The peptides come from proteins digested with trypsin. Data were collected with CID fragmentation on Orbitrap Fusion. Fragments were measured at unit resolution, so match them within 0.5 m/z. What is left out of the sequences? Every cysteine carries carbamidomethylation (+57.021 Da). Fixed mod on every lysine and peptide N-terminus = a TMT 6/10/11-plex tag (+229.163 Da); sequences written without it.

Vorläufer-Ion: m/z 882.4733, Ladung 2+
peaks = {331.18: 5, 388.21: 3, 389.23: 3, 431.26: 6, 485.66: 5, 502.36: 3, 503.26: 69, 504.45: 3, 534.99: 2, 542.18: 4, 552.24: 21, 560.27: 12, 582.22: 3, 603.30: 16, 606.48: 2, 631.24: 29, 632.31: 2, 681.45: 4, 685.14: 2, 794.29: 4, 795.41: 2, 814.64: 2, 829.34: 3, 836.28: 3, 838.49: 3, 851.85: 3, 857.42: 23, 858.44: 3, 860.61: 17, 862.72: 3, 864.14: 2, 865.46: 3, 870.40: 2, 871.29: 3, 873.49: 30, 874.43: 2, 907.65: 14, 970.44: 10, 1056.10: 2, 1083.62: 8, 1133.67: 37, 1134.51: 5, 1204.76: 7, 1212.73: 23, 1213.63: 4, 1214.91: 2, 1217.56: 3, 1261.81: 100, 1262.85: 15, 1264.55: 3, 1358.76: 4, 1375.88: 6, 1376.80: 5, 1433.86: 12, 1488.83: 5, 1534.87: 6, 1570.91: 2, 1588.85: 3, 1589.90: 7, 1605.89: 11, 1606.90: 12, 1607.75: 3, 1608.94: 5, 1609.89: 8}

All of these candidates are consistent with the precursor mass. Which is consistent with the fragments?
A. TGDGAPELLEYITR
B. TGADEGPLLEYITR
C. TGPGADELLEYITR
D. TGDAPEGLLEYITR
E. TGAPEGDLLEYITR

A, i.e. TGDGAPELLEYITR. The matched b and y ions number 22 for A, 17 for B, 18 for C, 19 for D and 17 for E.

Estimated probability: 0.99
Fragment ions: b1 (331.18); b2 (388.21); b3 (503.26); b3 iso1 (504.45); b4-H2O (542.18); y4 (552.24); b4 (560.27); a5 or y10²⁺ (603.30); b5 (631.24); b5 iso1 (632.31); y5 (681.45); y6 (794.29); y6 iso1 (795.41); b7 (857.42); b7 iso1 (858.44); p-H2O²⁺ (873.49); y7 (907.65); b8 (970.44); b9 (1083.62); y9 (1133.67); y9 iso1 (1134.51); y10 (1204.76); b10 (1212.73); b10 iso1 (1213.63); y11 (1261.81); y11 iso1 (1262.85); b11 (1375.88); y13 (1433.86); b12 (1488.83); b13 (1589.90)